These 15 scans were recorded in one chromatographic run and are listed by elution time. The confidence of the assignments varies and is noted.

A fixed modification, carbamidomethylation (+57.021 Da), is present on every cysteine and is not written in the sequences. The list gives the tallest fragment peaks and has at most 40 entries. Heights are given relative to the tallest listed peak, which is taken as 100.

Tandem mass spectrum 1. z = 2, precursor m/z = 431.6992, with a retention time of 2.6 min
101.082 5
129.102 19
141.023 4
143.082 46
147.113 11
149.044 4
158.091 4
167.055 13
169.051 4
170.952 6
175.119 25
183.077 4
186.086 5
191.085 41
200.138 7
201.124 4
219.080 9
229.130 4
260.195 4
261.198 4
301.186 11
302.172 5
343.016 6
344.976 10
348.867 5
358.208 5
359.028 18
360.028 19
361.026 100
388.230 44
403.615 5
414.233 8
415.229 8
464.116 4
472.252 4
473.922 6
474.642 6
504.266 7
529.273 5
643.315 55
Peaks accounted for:
  147.113 y1 +K
  301.186 y3 +PG
  358.208 y4 +G
  415.229 y5 +G
  472.252 y6 +G
  529.273 y7 +G
  643.315 y9 +GG
  219.080 b2 +SM
  129.102 y1-18
  191.085 a2
Plausible peptides:
1) SMGGGGGGPGK isolated at M+1, 0.99

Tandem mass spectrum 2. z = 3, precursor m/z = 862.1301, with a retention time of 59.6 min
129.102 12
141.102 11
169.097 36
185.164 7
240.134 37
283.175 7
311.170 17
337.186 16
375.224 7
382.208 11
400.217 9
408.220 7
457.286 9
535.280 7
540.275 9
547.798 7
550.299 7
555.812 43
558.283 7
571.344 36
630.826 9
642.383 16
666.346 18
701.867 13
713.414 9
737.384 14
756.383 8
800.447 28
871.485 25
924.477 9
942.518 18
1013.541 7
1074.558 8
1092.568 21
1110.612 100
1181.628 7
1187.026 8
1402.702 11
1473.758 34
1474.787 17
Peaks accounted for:
  375.224 y3 +VEK
  571.344 y5 +PV
  642.383 y6 +A
  713.414 y7 +A
  800.447 y8 +S
  871.485 y9 +A
  942.518 y10 +A
  1110.612 y12 +PA
  555.812 y12^2
  1013.541 y23^2
  400.217 b4
  558.283 b6 +AS
  756.383 b8 +PT
  924.477 b10 +PA
  1092.568 b12 +PA
  630.826 b14^2 +PA
  666.346 b15^2 +A
  701.867 b16^2 +A
  1473.758 b17 +A
  737.384 b17^2
  129.102 y1-18
  1474.787 y17-17
  311.170 b3-18
  382.208 b4-18
  540.275 b6-18
  1074.558 b12-18
  141.102 int. PA-28
  169.097 int. PA
  240.134 int. APA
  337.186 int. PAPA
  408.220 int. PAPAA
Plausible peptides:
1) AKEAASPTPAPAPAAAAPAAASAAPVVEK isolated at M+1, 0.99

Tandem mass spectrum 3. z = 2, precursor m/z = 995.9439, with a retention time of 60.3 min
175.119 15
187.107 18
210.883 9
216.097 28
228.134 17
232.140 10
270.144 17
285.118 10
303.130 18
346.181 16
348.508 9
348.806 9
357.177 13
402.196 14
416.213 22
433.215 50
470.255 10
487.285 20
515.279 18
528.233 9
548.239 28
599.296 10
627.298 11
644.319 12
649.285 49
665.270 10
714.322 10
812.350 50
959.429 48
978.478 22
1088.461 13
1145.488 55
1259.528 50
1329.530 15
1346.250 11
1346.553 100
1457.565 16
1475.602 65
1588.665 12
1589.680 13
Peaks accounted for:
  175.119 y1 +R
  232.140 y2 +G
  346.181 y3 +N
  433.215 y4 +S
  548.239 y5 +D
  649.285 y6 +T
  812.350 y7 +Y
  959.429 y8 +F
  1088.461 y9 +E
  1145.488 y10 +G
  1259.528 y11 +N
  1346.553 y12 +S
  1475.602 y13 +E
  1588.665 y14 +L
  187.107 b2 +VS
  402.196 b4 +TN
  515.279 b5 +L
  644.319 b6 +E
  1329.530 y12-17
  665.270 y12-17^2
  1457.565 y13-18
  270.144 b3-18
  627.298 b6-17
  714.322 b7-17
  487.285 a5
  216.097 int. TN
  228.134 int. NL
  285.118 int. STN-18
  303.130 int. STN
  357.177 int. NLE
  416.213 int. STNL
  1589.680 y14 M+1
Plausible peptides:
1) VSTNLESNGEFYTDSNGR isolated at M+1, 0.99

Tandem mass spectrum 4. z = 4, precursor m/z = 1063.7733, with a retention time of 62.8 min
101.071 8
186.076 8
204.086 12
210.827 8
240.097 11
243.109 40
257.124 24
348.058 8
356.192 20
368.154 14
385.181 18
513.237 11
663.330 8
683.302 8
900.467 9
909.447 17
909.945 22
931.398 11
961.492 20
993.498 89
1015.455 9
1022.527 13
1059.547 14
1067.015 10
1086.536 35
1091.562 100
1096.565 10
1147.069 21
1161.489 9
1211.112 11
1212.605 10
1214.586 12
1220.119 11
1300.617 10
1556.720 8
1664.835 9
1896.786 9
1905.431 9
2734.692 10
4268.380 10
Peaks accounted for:
  1086.536 y9
  1214.586 y10 +Q
  909.447 y15^2
  993.498 y17^2 +PA
  1091.562 y19^2 +PV
  243.109 b2 +NQ
  356.192 b3 +I
  931.398 b9
  1300.617 b12 +QQL
  1556.720 b14 +QQ
  900.467 y15-18^2
  1147.069 y20-17^2
  1211.112 y21-17^2
  257.124 int. QQ
  385.181 int. QQQ
  513.237 int. QQQQ
  101.071 Imm-Q
  909.945 y15^2 M+1
Plausible peptides:
1) NQISGSTDQQQLQQQQQQPVPAPQQLHQPPSVM(+15.99)QQQR isolated at M+2, 0.30
2) NQISGSTDQQQLQQQQQ(+0.98)QPVPAPQQLHQPPSVM(+15.99)QQQR isolated at M+1, 0.25
3) NQISGSTDQQQLQQQQQQ(+0.98)PVPAPQQLHQPPSVM(+15.99)QQQR isolated at M+1, 0.20
4) NQISGSTDQQQLQQQQ(+0.98)QQPVPAPQQLHQPPSVM(+15.99)QQQR isolated at M+1, 0.05
5) other, 0.20
The extra dalton could be deamidation or an isotope peak.

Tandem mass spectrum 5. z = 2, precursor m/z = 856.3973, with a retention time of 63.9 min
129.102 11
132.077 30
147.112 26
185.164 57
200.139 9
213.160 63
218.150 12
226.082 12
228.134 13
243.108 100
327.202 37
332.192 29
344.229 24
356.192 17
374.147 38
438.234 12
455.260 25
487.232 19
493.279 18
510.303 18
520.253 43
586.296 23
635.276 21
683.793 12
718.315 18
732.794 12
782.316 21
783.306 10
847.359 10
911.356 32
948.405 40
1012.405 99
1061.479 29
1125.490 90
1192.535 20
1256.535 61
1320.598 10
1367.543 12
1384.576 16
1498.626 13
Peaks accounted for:
  147.112 y1 +K
  218.150 y2 +A
  332.192 y3 +N
  520.253 y5 +GM
  635.276 y6 +D
  782.316 y7 +M(+15.99)
  911.356 y8 +E
  1012.405 y9 +T
  1125.490 y10 +L
  1256.535 y11 +M
  1384.576 y12 +Q
  1498.626 y13 +N
  213.160 b2 +VL
  327.202 b3 +N
  455.260 b4 +Q
  586.296 b5 +M
  129.102 y1-18
  200.139 y2-18
  718.315 y7-64
  847.359 y8-64
  948.405 y9-64
  1192.535 y11-64
  683.793 y12-18^2
  438.234 b4-17
  185.164 a2
  228.134 int. LN
  243.108 int. NQ
  356.192 int. LNQ
  374.147 int. NQM
  487.232 int. LNQM
Plausible peptides:
1) VLNQMLTEM(+15.99)DGMNAK isolated at M+1, 0.50
2) VLNQMITEM(+15.99)DGMNAK isolated at M+1, 0.50
Mass alone cannot separate the I and L versions.

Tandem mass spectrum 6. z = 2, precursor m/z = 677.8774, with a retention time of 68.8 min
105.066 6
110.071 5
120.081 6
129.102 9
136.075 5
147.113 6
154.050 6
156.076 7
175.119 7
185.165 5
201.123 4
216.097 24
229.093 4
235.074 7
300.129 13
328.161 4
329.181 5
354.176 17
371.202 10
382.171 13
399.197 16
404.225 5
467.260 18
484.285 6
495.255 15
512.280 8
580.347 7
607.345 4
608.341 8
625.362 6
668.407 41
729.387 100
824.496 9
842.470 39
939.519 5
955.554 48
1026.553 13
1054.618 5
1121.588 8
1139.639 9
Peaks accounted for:
  175.119 y1 +R
  404.225 y4 +TAG
  729.387 y7 +PVE
  842.470 y8 +L
  955.554 y9 +L
  1054.618 y10 +V
  300.129 b4
  399.197 b5 +V
  512.280 b6 +L
  625.362 b7 +L
  382.171 b5-17
  495.255 b6-17
  608.341 b7-17
  371.202 a5
  484.285 a6
  229.093 int. GGN
  328.161 int. GGNV
Plausible peptides:
1) AGGNVLLPVETAGR isolated at M+1, 0.90

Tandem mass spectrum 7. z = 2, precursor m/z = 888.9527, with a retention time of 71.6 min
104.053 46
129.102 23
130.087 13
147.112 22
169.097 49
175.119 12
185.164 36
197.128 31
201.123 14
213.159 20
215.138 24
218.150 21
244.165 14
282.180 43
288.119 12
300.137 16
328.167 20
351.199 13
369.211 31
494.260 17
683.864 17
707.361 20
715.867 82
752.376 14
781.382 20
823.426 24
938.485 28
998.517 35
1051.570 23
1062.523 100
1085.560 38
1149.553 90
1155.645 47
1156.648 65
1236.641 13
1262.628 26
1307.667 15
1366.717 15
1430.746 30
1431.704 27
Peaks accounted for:
  147.112 y1 +K
  218.150 y2 +A
  1062.523 y10
  1149.553 y11 +S
  1262.628 y12 +L
  715.867 y14^2 +PA
  781.382 y15^2 +M
  215.138 b2 +IT
  129.102 y1-18
  130.087 y1-17
  201.123 y2-17
  998.517 y10-64
  1085.560 y11-64
  683.864 y14-64^2
  197.128 b2-18
  328.167 b3-18
  169.097 int. PA
  282.180 int. PAL
  300.137 int. MPA
  369.211 int. PALS
  104.053 Imm-M
Plausible peptides:
1) ITMPALSPTM(+15.99)TQGNVAK isolated at M+1, 0.90

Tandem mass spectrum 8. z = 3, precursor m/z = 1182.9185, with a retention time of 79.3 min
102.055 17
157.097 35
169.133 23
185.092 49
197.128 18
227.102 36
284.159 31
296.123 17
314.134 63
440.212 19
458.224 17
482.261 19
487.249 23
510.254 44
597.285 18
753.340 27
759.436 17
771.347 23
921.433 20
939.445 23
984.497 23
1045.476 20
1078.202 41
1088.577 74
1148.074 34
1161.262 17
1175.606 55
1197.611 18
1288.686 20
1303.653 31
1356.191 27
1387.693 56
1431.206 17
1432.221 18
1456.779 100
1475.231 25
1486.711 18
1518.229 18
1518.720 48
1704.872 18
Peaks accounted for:
  759.436 y7
  1088.577 y10 +PTM
  1175.606 y11 +S
  1288.686 y12 +L
  1456.779 y14 +PA
  1704.872 y16 +TM(+15.99)
  1148.074 y21^2
  1197.611 y22^2 +V
  1303.653 y24^2 +PD
  1387.693 y26^2 +PA
  1431.206 y27^2 +S
  1518.229 y29^2 +SS
  185.092 b2 +SP
  314.134 b3 +E
  510.254 b5 +PV
  597.285 b6 +S
  771.347 b8 +SS
  939.445 b10 +PA
  296.123 b3-18
  753.340 b8-18
  921.433 b10-18
  157.097 a2
  482.261 a5
  169.133 int. PV-28
  197.128 int. PV
  227.102 int. PE
  284.159 int. PVS
  458.224 int. ENIT
  102.055 Imm-E
  1518.720 y29^2 M+1
Plausible peptides:
1) SPEPVSSSPAPDVPHENITM(+15.99)PALSPTMTQGNVLK isolated at M+2, 0.90

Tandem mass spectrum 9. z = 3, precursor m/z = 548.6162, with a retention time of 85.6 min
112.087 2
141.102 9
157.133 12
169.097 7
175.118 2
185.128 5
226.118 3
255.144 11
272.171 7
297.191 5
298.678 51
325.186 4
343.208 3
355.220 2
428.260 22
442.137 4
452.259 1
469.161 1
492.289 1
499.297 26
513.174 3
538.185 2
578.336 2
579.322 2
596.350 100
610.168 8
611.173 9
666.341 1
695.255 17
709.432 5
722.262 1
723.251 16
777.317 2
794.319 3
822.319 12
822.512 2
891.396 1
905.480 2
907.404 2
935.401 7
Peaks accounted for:
  175.118 y1 +R
  272.171 y2 +P
  428.260 y4 +GV
  499.297 y5 +A
  596.350 y6 +P
  298.678 y6^2
  709.432 y7 +I
  355.220 y7^2
  822.512 y8 +I
  185.128 b2 +AL
  610.168 b6
  723.251 b7 +I
  822.319 b8 +V
  935.401 b9 +I
  255.144 y2-17
  579.322 y6-17
  157.133 a2
  695.255 a7
  794.319 a8
  907.404 a9
  141.102 int. PA-28
  169.097 int. PA
  226.118 int. PAG
  325.186 int. PAGV
  112.087 Imm-R-17
Plausible peptides:
1) ALEGADIVIIPAGVPR with an iron(III) ion in place of three protons (+52.911 Da) (unlocalised), 0.45
2) ALEGADLVIIPAGVPR and an iron(III) ion in place of three protons (+52.911 Da), position not fixed by the fragments, 0.45
Mass alone cannot separate the I and L versions.

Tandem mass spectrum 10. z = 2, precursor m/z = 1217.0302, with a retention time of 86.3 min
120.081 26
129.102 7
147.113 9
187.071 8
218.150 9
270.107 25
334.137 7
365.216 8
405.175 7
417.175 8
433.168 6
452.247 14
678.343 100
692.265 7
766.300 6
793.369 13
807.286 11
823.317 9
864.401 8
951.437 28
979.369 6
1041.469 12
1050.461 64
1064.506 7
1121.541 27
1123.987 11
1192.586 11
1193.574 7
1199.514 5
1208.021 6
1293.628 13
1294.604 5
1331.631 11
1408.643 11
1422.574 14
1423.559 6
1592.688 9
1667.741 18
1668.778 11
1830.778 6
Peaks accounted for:
  147.113 y1 +K
  218.150 y2 +A
  365.216 y3 +F
  452.247 y4 +S
  678.343 y6 +PE
  793.369 y7 +D
  864.401 y8 +A
  951.437 y9 +S
  1064.506 y10 +L
  1121.541 y11 +G
  1192.586 y12 +A
  1293.628 y13 +T
  1408.643 y14 +D
  1667.741 y16 +GW(+15.99)
  1050.461 y20^2
  1123.987 y21^2 +F
  187.071 b2 +GE
  334.137 b3 +F
  766.300 b7
  823.317 b8 +G
  129.102 y1-18
  1041.469 y20-18^2
  1208.021 precursor-18^2
  270.107 int. PGD
  417.175 int. FPGD
  433.168 int. PGDY
  692.265 int. PGDYGW(+15.99)
  120.081 Imm-F
Plausible peptides:
1) GEFPGDYGW(+15.99)DTAGLSADPESFAK, 0.90

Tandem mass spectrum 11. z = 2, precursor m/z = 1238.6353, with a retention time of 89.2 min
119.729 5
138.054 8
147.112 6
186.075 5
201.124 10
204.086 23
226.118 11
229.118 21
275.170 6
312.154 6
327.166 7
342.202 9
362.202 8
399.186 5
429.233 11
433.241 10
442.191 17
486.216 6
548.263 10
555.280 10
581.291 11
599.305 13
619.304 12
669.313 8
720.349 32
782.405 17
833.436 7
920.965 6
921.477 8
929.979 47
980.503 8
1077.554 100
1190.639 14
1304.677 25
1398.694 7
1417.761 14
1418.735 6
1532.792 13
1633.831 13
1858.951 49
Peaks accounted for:
  147.112 y1 +K
  275.170 y3 +GA
  362.202 y4 +S
  433.241 y5 +A
  548.263 y6 +D
  619.304 y7 +A
  720.349 y8 +T
  833.436 y9 +I
  980.503 y10 +F
  1077.554 y11 +P
  1190.639 y12 +L
  1304.677 y13 +N
  1417.761 y14 +I
  1532.792 y15 +D
  1633.831 y16 +T
  1858.951 y18 +PQ
  929.979 y18^2
  229.118 b2 +VE
  342.202 b3 +L
  429.233 b4 +S
  1398.694 b13
  920.965 y18-18^2
  599.305 b6-18
  201.124 a2
  226.118 int. PQ
  327.166 int. TPQ
  442.191 int. PQTD
Plausible peptides:
1) VELSSTPQTDINLPFITADASGAK isolated at M+1, 0.99

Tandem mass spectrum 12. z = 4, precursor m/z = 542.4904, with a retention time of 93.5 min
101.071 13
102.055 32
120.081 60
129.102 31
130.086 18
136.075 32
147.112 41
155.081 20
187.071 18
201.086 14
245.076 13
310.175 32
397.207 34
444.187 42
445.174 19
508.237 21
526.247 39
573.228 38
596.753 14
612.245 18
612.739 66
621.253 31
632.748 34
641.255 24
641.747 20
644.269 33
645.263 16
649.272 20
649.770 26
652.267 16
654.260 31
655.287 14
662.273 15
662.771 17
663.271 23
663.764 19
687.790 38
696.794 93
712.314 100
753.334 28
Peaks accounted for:
  147.112 y1 +K
  310.175 y2 +Y
  397.207 y3 +S
  526.247 y4 +E
  655.287 y5 +E
  712.314 y6 +G
  596.753 y10^2
  696.794 y12^2 +AE
  753.334 y13^2 +I
  662.273 b6
  129.102 y1-18
  130.086 y1-17
  508.237 y4-18
  652.267 y11-18^2
  687.790 y12-18^2
  444.187 b4-18
  445.174 b4-17
  573.228 b5-18
  644.269 b6-18
  101.071 a1
  187.071 int. GE
  201.086 int. EA
  245.076 int. DE
  102.055 Imm-E
  120.081 Imm-F
  136.075 Imm-Y
Plausible peptides:
1) QAFDEAIAELDTLGEESYK with a calcium ion in place of two protons (+37.947 Da); the site is not settled, 0.90

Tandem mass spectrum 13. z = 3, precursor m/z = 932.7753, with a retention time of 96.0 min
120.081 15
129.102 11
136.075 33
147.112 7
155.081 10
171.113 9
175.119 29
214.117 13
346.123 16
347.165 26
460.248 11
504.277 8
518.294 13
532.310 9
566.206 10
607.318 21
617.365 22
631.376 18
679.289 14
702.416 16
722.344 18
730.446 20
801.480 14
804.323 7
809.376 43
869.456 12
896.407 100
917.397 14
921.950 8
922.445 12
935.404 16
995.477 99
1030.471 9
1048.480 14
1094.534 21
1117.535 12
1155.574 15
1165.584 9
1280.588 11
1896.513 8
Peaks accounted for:
  175.119 y1 +R
  347.165 y3 +GD
  460.248 y4 +I
  607.318 y5 +F
  722.344 y6 +D
  809.376 y7 +S
  896.407 y8 +S
  995.477 y9 +V
  1094.534 y10 +V
  1165.584 y11 +A
  922.445 y17^2
  171.113 int. GI
  346.123 int. TED
  120.081 Imm-F
  136.075 Imm-Y
Plausible peptides:
1) AASETSM(+15.99)SGILGYTEDAVVSSDFIGDR isolated at M+2, 0.90

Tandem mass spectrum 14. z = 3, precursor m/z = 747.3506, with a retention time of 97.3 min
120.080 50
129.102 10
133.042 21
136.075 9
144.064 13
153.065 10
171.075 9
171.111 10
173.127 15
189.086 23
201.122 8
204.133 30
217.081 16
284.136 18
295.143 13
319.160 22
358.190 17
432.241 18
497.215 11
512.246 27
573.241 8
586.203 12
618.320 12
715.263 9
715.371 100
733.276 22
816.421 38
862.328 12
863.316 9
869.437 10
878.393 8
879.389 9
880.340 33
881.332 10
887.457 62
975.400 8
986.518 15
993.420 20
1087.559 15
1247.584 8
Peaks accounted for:
  204.133 y2 +GK
  319.160 y3 +D
  432.241 y4 +L
  618.320 y5 +W
  715.371 y6 +P
  358.190 y6^2
  816.421 y7 +T
  887.457 y8 +A
  986.518 y9 +V
  1087.559 y10 +T
  1247.584 y11 +C
  217.081 b2 +DT
  586.203 b6
  733.276 b7 +F
  880.340 b8 +F
  993.420 b9 +L
  129.102 y1-18
  869.437 y8-18
  715.263 b7-18
  862.328 b8-18
  863.316 b8-17
  975.400 b9-18
  189.086 a2
  171.111 int. VA
  173.127 int. TV-28
  201.122 int. TV
  284.136 int. PW
  295.143 int. FF
  512.246 int. PWLD
  120.080 Imm-F
  133.042 Imm-C(cam)
Plausible peptides:
1) DTN(-17.03)GSQFFLCTVATPWLDGK, 0.50
2) DTNGSQ(-17.03)FFLCTVATPWLDGK, 0.25
3) other, 0.25
Too few site-determining ions to place the modification firmly.

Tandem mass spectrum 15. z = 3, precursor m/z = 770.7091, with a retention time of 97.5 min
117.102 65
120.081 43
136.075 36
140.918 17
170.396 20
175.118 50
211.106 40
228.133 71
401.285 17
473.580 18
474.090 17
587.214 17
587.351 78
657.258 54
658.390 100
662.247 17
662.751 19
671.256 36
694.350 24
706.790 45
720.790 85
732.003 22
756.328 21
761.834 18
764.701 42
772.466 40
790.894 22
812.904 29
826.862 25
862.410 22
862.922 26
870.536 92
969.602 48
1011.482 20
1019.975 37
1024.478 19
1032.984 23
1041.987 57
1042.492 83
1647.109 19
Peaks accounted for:
  175.118 y1 +R
  401.285 y3 +LL
  587.351 y5 +GE
  658.390 y6 +A
  870.536 y8 +VL
  969.602 y9 +V
  812.904 y16^2
  1041.987 y20^2
  228.133 b2 +VQ
  1032.984 y20-18^2
  211.106 b2-17
  764.701 precursor-18^3
  1042.492 y20^2 M+1
Plausible peptides:
1) VQDDEVGDGTTSVVVLAGELLR with a calcium ion in place of two protons (+37.947 Da); the site is not settled, 0.40
2) other, 0.60

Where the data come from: The specimen is from Marchantia polymorpha. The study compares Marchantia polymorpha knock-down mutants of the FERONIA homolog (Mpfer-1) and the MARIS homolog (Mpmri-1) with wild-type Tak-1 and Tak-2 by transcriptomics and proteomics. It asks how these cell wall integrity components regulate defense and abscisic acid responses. Conditions of this sample: run type: fraction series; material: thallus with rhizoids; pooled conditions: Tak-1, Tak-2, Mpfer-1, Mpmri-1; extract: strong cation exchange fractionation; fraction: SCX fraction 5. Peptides were produced with trypsin as the protease. Acquisition: HCD on Q Exactive Plus.